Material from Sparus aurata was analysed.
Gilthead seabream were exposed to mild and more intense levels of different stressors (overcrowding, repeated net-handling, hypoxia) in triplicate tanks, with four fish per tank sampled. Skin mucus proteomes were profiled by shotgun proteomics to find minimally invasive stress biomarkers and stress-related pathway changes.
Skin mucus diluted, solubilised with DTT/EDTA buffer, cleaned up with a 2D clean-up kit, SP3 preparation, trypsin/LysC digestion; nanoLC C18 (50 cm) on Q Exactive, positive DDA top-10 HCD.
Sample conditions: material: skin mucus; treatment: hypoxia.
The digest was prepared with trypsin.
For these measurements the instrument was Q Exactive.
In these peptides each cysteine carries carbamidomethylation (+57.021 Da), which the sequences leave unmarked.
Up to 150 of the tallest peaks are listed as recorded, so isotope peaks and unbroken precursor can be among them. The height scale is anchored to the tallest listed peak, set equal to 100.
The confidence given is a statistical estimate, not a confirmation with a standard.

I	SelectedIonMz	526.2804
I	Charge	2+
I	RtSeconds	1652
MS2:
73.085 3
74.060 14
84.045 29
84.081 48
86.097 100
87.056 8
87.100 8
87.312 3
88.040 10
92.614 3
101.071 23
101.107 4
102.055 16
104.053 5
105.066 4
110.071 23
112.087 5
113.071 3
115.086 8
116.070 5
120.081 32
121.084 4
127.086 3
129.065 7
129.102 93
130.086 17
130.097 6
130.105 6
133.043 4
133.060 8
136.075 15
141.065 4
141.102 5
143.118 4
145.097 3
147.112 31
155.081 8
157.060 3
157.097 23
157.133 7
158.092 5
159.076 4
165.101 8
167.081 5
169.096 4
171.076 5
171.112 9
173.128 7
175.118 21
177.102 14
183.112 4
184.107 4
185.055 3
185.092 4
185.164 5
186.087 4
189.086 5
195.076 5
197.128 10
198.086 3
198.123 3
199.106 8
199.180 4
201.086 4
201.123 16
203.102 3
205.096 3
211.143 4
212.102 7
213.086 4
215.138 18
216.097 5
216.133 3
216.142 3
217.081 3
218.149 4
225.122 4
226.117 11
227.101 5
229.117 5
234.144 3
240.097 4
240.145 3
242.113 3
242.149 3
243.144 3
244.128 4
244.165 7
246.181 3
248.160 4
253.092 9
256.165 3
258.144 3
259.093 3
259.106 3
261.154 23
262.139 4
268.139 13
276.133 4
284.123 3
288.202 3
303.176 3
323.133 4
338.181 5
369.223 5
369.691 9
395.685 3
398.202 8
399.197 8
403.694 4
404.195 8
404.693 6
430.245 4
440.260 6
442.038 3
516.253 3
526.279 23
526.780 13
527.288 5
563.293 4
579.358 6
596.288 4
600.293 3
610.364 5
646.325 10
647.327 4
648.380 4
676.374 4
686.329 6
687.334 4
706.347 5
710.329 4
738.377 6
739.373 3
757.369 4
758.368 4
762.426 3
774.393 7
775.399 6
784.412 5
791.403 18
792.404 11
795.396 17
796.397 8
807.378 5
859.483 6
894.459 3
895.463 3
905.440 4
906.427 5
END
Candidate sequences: {"(pyro)-QRPPTIDNK": 0.98}
Modifications: cyclisation to pyroglutamate on the N-terminus; Calculated monoisotopic mass: 1050.5458 Da; Explained intensity: 42%; Bonds covered: 5 of 8; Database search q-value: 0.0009; Species: Sparus aurata; Neutral mass: 1050.546 Da; Residues the ladder does not order: Q1-R2, P3-T5
Identified fragments: immonium T (74.060), a_1 (84.045), immonium K-NH3 (84.081), immonium L/I (86.097), immonium N (87.056), immonium L/I M+1 (87.100), immonium D (88.040), immonium Q (101.071), immonium K (101.107), immonium R-NH3 (112.087), y_1-H2O (129.102), y_1-NH3 (130.086), y_1-H2O M+1 (130.105), y_1 (147.112), a_2 (240.145), y_2-H2O (243.144), y_2-NH3 (244.128), y_2 (261.154), b_2 (268.139), p^2 (526.279), p^2 M+1 (526.780), b_5 (563.293), a_6 (648.380), b_6 (676.374), y_7 (784.412), b_7 (791.403), b_7 M+1 (792.404), b_8 (905.440)